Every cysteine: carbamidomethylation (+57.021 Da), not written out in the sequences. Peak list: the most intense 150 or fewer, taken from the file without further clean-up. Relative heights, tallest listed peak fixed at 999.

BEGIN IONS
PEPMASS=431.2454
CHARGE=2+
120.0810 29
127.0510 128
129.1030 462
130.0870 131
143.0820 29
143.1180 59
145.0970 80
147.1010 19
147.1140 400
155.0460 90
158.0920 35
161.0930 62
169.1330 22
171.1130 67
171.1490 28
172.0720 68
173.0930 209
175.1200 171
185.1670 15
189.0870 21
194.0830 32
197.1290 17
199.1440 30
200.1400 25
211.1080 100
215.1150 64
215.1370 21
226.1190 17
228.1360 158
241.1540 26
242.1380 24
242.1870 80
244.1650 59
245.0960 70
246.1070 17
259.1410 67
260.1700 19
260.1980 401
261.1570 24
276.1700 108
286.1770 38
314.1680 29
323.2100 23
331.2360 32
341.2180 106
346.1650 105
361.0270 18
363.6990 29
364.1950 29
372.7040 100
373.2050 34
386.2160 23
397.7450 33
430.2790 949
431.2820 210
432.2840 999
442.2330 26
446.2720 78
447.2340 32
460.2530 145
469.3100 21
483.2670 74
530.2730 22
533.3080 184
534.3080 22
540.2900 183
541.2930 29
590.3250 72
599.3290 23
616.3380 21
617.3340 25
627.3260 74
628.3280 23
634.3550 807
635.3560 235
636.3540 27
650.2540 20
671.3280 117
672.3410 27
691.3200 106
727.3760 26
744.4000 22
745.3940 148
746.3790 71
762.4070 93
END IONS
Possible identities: {"VQTSGITR": 0.99}
Modified residues: none; Elemental formula: C35H64N12O13; Mass error: +5.4 ppm; Intensity explained: 27%; Bond coverage: 6 of 7; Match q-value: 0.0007; Neutral mass: 860.476 Da
Peaks accounted for: y1-17 158.0920 | y1 175.1200 | a2 200.1400 | b2-17 211.1080 | b2 228.1360 | y2-17 259.1410 | y2 276.1700 | y7-18^2 372.7040 | y7-18^2+i 373.2050 | y4 446.2720 | y5 533.3080 | y5+i 534.3080 | y6-18 616.3380 | y6-17 617.3340 | y6 634.3550 | y6+i 635.3560 | y6+2i 636.3540 | y7-18 744.4000 | y7-17 745.3940 | y7 762.4070

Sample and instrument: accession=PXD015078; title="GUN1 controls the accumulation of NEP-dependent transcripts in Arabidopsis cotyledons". Material from Arabidopsis thaliana was analysed. Sample details: strain: Col-0; genotype: wild type; material: seedlings (cotyledons); treatment: lincomycin; time: 6 days after sowing; extract: soluble protein fraction. Proteolytic enzyme: trypsin. Data were collected on Q Exactive.